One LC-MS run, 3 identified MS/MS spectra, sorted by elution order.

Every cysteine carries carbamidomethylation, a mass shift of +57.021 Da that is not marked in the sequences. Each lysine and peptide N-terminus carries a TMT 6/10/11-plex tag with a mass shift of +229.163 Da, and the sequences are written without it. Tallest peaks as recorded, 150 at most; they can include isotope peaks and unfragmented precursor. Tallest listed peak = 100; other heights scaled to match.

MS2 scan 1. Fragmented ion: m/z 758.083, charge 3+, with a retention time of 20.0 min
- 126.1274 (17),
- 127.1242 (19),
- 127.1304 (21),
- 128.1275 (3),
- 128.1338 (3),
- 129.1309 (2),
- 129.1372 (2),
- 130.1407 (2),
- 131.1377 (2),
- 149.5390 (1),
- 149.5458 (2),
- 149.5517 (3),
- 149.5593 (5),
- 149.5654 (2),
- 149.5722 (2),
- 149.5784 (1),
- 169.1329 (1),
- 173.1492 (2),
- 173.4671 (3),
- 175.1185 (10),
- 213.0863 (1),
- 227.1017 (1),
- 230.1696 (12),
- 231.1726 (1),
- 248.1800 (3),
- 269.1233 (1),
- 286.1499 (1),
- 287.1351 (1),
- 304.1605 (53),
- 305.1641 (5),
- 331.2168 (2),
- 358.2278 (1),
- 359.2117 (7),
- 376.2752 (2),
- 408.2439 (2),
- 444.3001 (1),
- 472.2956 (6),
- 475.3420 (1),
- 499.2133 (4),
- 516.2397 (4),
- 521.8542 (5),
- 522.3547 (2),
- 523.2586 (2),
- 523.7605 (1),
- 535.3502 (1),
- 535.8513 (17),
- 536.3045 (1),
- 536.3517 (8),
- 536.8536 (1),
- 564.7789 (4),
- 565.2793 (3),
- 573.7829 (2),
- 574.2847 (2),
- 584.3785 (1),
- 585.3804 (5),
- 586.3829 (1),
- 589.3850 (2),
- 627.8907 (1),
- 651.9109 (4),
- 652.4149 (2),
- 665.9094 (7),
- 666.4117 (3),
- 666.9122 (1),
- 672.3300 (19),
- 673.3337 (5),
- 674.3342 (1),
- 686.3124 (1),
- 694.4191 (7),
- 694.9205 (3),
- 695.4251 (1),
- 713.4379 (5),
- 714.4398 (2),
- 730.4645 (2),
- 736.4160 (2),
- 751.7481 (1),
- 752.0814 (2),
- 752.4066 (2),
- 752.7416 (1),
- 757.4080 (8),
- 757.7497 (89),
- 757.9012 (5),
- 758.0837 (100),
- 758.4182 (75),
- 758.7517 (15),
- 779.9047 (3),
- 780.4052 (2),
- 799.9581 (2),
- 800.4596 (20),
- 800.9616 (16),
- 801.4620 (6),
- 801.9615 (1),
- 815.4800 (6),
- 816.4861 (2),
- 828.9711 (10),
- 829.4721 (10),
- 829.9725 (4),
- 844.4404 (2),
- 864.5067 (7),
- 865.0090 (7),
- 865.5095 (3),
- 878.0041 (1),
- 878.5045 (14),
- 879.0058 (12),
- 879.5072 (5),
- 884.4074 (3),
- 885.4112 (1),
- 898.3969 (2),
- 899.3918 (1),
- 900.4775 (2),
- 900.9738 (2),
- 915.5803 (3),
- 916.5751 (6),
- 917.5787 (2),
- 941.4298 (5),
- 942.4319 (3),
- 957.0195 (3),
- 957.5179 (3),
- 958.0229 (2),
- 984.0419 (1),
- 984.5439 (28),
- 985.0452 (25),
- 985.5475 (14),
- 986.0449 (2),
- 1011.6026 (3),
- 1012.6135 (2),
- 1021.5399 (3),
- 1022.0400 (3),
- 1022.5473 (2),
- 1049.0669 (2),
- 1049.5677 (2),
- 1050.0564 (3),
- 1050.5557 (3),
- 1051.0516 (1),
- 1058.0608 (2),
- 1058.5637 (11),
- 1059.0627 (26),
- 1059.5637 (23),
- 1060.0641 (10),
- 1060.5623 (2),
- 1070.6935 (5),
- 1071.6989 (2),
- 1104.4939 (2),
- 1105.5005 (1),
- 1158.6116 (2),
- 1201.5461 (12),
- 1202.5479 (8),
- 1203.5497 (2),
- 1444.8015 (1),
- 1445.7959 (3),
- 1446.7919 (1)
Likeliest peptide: ELLQKPYGPDGVPDER with an M+1 precursor
Confidence: 0.99
Marked peaks:
126.13 → tag reporter
127.12 → tag reporter
127.13 → tag reporter
128.13 → tag reporter
128.13 → tag reporter
129.13 → tag reporter
129.14 → tag reporter
130.14 → tag reporter
131.14 → tag reporter
175.12 → y1
213.09 → int(PD)
230.17 → whole tag
231.17 → whole tag 13C
286.15 → y2-H2O
287.14 → y2-NH3
304.16 → y2
305.16 → y2 13C
331.22 → a1
359.21 → b1
444.30 → a2
472.30 → b2
499.21 → y4-NH3
516.24 → y4
535.85 → b5^2
536.35 → b5^2 13C
536.85 → b5^2 13C2
584.38 → b6^2
585.38 → b3
586.38 → b3 13C
665.91 → b7^2
666.41 → b7^2 13C
666.91 → b7^2 13C2
672.33 → y6
673.33 → y6 13C
674.33 → y6 13C2
694.42 → b8^2
694.92 → b8^2 13C
695.43 → b8^2 13C2
713.44 → b4
714.44 → b4 13C
751.75 → p-H2O^3
752.08 → p-H2O^3 13C
757.75 → p^3
758.08 → p^3 13C
758.42 → p^3 13C2
758.75 → p^3 13C3
779.90 → y12^2
780.41 → y12^2 13C
800.46 → b10^2
800.96 → b10^2 13C
801.46 → b10^2 13C2
801.96 → b10^2 13C3
828.97 → b11^2
829.47 → b11^2 13C
829.97 → b11^2 13C2
878.50 → b12^2
879.01 → b12^2 13C
879.51 → b12^2 13C2
884.41 → y8
885.41 → y8 13C
900.48 → y14^2
900.97 → y14^2 13C
941.43 → y9
942.43 → y9 13C
957.02 → y15^2
957.52 → y15^2 13C
958.02 → y15^2 13C2
984.54 → b14^2
985.05 → b14^2 13C
985.55 → b14^2 13C2
986.04 → b14^2 13C3
1049.07 → b15^2
1049.57 → b15^2 13C
1070.69 → b5
1071.70 → b5 13C
1104.49 → y10
1105.50 → y10 13C
1201.55 → y11
1202.55 → y11 13C
1203.55 → y11 13C2

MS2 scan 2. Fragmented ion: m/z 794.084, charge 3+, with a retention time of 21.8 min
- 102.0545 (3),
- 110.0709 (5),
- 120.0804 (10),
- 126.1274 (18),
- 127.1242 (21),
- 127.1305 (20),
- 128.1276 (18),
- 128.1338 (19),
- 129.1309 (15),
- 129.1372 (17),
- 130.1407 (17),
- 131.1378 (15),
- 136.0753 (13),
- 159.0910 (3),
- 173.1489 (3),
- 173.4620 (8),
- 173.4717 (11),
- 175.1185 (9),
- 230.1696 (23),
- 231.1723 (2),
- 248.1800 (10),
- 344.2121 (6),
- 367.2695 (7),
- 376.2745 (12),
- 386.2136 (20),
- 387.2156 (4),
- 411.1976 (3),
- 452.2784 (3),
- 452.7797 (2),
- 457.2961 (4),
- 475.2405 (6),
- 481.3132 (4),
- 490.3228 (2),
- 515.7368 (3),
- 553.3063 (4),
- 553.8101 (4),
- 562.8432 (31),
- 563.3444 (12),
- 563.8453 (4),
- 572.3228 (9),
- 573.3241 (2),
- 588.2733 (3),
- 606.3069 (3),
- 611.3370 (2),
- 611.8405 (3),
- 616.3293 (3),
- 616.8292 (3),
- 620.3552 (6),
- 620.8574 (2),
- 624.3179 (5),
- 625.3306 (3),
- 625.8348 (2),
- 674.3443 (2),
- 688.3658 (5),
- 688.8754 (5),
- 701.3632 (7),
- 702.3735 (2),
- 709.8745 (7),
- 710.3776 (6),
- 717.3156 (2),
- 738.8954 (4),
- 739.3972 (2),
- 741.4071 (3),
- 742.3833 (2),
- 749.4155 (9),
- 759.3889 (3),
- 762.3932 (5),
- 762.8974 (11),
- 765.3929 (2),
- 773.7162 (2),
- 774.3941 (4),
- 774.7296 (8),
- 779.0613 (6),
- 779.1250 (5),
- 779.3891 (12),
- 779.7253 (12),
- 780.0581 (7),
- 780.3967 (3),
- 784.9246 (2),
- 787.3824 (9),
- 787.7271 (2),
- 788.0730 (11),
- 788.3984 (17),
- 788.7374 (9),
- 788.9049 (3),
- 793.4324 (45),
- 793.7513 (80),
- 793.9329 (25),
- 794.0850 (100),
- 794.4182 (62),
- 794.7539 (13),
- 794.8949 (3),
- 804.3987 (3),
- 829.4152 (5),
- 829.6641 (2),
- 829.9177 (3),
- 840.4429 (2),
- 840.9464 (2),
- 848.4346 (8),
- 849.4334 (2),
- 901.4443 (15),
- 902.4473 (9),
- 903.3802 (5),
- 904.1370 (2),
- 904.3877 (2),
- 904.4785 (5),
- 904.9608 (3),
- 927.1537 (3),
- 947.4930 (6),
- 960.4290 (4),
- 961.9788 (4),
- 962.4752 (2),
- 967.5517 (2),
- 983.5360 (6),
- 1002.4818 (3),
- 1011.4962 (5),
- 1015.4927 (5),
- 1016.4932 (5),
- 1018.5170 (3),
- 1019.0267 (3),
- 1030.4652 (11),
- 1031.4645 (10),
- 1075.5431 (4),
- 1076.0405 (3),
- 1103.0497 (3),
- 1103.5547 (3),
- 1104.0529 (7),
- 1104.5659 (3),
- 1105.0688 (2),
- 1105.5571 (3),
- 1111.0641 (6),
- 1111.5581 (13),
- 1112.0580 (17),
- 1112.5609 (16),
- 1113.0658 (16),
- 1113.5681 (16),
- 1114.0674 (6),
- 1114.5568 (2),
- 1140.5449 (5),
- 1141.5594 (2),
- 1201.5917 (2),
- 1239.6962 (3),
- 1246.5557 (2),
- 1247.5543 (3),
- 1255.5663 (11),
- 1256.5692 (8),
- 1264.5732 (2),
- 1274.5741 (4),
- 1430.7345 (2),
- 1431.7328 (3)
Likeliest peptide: NIDEFYEN[+0.9840]YNNKK with an M+1 precursor
Confidence: 0.90
Marked peaks:
102.05 → E immonium
120.08 → F immonium
126.13 → tag reporter
127.12 → tag reporter
127.13 → tag reporter
128.13 → tag reporter
128.13 → tag reporter
129.13 → tag reporter
129.14 → tag reporter
130.14 → tag reporter
131.14 → tag reporter
136.08 → Y immonium
230.17 → whole tag
231.17 → whole tag 13C
344.21 → b1
367.27 → y2^2
376.27 → y1
457.30 → b2
481.31 → y4^2
562.84 → y5^2
563.34 → y5^2 13C
563.85 → y5^2 13C2
572.32 → b3
573.32 → b3 13C
611.84 → y6-NH3^2
620.36 → y6^2
620.86 → y6^2 13C
701.36 → b4
749.42 → int(YNNK)
788.07 → p-NH3^3
793.75 → p^3
794.09 → p^3 13C
794.42 → p^3 13C2
794.75 → p^3 13C3
848.43 → b5
849.43 → b5 13C
961.98 → y11^2
962.48 → y11^2 13C
1002.48 → b12^2
1011.50 → b6
1018.52 → y12^2
1019.03 → y12^2 13C
1140.54 → b7
1239.70 → y6
1255.57 → b8
1256.57 → b8 13C

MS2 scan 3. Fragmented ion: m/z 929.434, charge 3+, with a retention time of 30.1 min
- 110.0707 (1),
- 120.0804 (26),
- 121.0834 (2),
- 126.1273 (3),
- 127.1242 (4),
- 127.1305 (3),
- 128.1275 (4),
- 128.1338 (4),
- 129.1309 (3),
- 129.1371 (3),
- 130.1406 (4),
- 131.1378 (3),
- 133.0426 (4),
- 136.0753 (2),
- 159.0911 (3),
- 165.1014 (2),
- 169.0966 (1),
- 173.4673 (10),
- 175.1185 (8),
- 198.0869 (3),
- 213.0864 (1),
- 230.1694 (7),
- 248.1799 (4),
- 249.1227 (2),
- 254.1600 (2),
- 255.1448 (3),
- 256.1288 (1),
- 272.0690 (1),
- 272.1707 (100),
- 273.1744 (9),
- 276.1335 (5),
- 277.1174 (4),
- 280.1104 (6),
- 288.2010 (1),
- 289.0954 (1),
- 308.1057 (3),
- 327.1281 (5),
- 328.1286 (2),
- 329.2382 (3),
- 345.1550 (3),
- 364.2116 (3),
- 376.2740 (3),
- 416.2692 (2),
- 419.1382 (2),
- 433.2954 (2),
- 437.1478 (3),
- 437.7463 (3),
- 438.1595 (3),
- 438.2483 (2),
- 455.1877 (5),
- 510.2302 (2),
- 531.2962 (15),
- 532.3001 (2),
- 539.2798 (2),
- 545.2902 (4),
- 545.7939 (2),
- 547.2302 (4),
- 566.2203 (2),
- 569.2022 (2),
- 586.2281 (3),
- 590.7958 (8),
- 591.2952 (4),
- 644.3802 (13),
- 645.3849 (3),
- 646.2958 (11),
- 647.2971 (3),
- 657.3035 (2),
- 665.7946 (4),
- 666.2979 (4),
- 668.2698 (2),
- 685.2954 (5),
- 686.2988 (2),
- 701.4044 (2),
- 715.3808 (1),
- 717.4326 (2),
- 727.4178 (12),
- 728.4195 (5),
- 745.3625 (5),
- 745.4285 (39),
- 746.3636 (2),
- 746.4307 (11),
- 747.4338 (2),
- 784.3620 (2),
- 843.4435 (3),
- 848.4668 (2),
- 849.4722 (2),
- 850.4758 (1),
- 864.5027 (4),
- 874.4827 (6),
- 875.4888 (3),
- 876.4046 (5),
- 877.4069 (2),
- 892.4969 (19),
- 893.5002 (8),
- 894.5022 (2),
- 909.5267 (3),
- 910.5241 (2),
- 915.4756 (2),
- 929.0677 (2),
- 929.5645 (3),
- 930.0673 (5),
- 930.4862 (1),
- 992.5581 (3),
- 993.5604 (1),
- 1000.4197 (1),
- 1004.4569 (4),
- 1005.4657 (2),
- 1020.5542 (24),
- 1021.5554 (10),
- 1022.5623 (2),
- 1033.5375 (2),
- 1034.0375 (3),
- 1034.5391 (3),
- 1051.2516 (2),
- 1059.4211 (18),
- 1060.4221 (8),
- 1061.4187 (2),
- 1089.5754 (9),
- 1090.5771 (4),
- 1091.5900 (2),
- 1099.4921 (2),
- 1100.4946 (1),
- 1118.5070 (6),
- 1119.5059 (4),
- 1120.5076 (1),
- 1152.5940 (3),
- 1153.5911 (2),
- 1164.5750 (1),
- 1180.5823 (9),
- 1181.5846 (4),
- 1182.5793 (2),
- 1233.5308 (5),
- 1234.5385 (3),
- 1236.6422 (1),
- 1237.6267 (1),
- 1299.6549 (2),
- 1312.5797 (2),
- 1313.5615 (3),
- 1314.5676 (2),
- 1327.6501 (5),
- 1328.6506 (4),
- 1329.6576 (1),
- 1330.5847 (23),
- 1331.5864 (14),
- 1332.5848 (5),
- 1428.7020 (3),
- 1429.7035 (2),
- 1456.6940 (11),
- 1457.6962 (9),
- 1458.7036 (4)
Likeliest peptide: VSDLTFQCFEPN[+0.9840]NQMVVCDPR
Confidence: 0.85
Marked peaks:
120.08 → F immonium
121.08 → F immonium 13C
126.13 → tag reporter
127.12 → tag reporter
127.13 → tag reporter
128.13 → tag reporter
128.13 → tag reporter
129.13 → tag reporter
129.14 → tag reporter
130.14 → tag reporter
131.14 → tag reporter
133.04 → C(cam) immonium
175.12 → y1
213.09 → int(PN[+0.9840])
230.17 → whole tag
249.12 → int(TF)
254.16 → y2-H2O
255.14 → y2-NH3
272.17 → y2
273.17 → y2 13C
276.13 → int(FQ)
277.12 → int(FE)
280.11 → int(CF-CO)
289.10 → int(QC)
308.11 → int(CF)
327.13 → int(PN[+0.9840]N)
328.13 → int(PN[+0.9840]N) 13C
329.24 → b1
416.27 → b2
419.14 → int(CFE-H2O)
437.15 → int(CFE)
455.19 → int(PN[+0.9840]NQ)
531.30 → b3
532.30 → b3 13C
547.23 → y4
586.23 → int(PN[+0.9840]NQM)
644.38 → b4
645.38 → b4 13C
646.30 → y5
647.30 → y5 13C
665.79 → y11^2
666.30 → y11^2 13C
685.30 → int(PN[+0.9840]NQMV)
686.30 → int(PN[+0.9840]NQMV) 13C
717.43 → a5
727.42 → b5-H2O
728.42 → b5-H2O 13C
745.36 → y6
745.43 → b5
746.36 → y6 13C
746.43 → b5 13C
747.43 → b5 13C2
864.50 → a6
874.48 → b6-H2O
875.49 → b6-H2O 13C
876.40 → y7
877.41 → y7 13C
892.50 → b6
893.50 → b6 13C
894.50 → b6 13C2
992.56 → a7
993.56 → a7 13C
1004.46 → y8
1005.47 → y8 13C
1020.55 → b7
1021.56 → b7 13C
1022.56 → b7 13C2
1118.51 → y9
1119.51 → y9 13C
1120.51 → y9 13C2
1152.59 → a8
1153.59 → a8 13C
1180.58 → b8
1181.58 → b8 13C
1182.58 → b8 13C2
1233.53 → y10
1234.54 → y10 13C
1299.65 → a9
1312.58 → y11-H2O
1313.56 → y11-NH3
1314.57 → y11-NH3 13C
1327.65 → b9
1328.65 → b9 13C
1329.66 → b9 13C2
1330.58 → y11
1331.59 → y11 13C
1332.58 → y11 13C2
1428.70 → a10
1429.70 → a10 13C
1456.69 → b10
1457.70 → b10 13C
1458.70 → b10 13C2

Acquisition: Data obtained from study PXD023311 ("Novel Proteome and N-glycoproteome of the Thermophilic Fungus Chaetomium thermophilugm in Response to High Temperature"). Species of origin: Thermochaetoides thermophila. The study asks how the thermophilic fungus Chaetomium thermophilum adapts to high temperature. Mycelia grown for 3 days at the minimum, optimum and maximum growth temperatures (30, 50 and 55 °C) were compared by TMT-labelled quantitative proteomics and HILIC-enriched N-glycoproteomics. Conditions of this sample: strain: CGMCC 3.17990; material: mycelium; medium: CCM medium; time: 3 days growth; temperature: 30, 50 and 55 °C mixed in one TMT set; fraction: 13. The sample was digested using trypsin. Precursors were fragmented using HCD; instrument: Q Exactive Plus.